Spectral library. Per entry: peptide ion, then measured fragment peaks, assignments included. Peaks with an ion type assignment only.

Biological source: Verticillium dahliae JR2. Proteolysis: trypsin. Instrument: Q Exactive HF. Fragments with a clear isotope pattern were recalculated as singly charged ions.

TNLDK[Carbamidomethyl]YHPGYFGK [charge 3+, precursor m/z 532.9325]
110.072 = 0.48 [imm H]
120.081 = 0.35 [imm F]
129.102 = 0.80 [y1-H2O]
130.087 = 0.27 [y1-NH3]
136.076 = 0.53 [imm Y]
147.113 = 0.28 [y1]
186.124 = 0.17 [y2-H2O]
187.108 = 0.04 [y2-NH3]
188.103 = 0.13 [a2]
198.087 = 0.07 [b2-H2O]
199.072 = 0.06 [b2-NH3]
204.134 = 0.43 [y2]
216.098 = 0.92 [b2]
318.145 = 0.19 [internal PGY]
334.674 = 0.19 [y6^2]
351.202 = 0.26 [y3]
465.219 = 0.11 [b7^2]
514.262 = 0.06 [y4]
571.289 = 0.29 [y5]
577.295 = 0.13 [y9^2]
629.334 = 0.04 [b5]
668.340 = 1.00 [y6]
805.398 = 0.18 [y7]
968.459 = 0.11 [y8]
1268.606 = 0.26 [y10]
1381.694 = 0.42 [y11]
Assignment confidence: 0.85

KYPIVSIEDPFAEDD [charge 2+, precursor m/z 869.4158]
120.081 = 0.26 [imm F]
134.045 = 0.45 [y1]
136.076 = 0.12 [imm Y]
231.060 = 0.12 [y2-H2O]
249.072 = 0.67 [y2]
282.182 = 0.25 [internal IVS-H2O]
292.166 = 0.20 [b2]
300.191 = 0.08 [internal IVS]
310.212 = 0.52 [internal PIV]
316.114 = 0.21 [internal AED]
316.165 = 0.24 [internal PFA]
360.103 = 0.22 [y3-H2O]
360.155 = 0.13 [internal DPF]
374.206 = 0.08 [internal YPI]
378.113 = 0.13 [y3]
397.245 = 0.13 [internal PIVS]
431.139 = 0.08 [y4-H2O]
431.192 = 0.08 [internal DPFA]
449.153 = 0.15 [y4]
473.278 = 0.09 [internal YPIV]
474.309 = 0.10 [a4]
485.275 = 0.06 [b4-NH3]
489.198 = 0.03 [internal EDPF]
502.303 = 0.14 [b4]
510.328 = 0.06 [internal PIVSI]
560.235 = 0.50 [internal PFAED]
573.376 = 0.19 [a5]
584.341 = 0.09 [b5-NH3]
601.374 = 0.37 [b5]
639.371 = 0.07 [internal PIVSIE]
675.261 = 0.17 [y6-H2O]
688.410 = 0.11 [b6]
693.273 = 0.57 [y6]
736.378 = 0.08 [b13-H2O^2]
808.298 = 0.07 [y7]
930.531 = 0.19 [b8]
1027.542 = 0.09 [b9-H2O]
1045.557 = 1.00 [b9]
1289.672 = 0.34 [b11]
1360.717 = 0.28 [b12]
Assignment confidence: 0.99